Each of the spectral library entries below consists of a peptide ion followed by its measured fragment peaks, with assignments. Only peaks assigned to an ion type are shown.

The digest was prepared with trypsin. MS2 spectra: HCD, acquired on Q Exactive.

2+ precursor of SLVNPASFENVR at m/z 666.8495
```
#1 120.08/45 "imm(F)"
#2 169.10/10 "internal PA"
#3 173.13/57 "a2"
#4 175.12/8 "y1"
#5 201.12/61 "b2"
#6 214.12/14 "internal VN"
#7 300.19/11 "b3"
#8 388.23/7 "y3"
#9 451.23/8 "y8-H2O 2+"
#10 460.24/21 "y8 2+"
#11 517.27/12 "y4"
#12 664.34/13 "y5"
#13 751.38/29 "y6"
#14 822.41/20 "y7"
#15 901.46/7 "y8-H2O"
#16 919.46/100 "y8"
#17 1033.51/59 "y9"
```
Match probability: 99%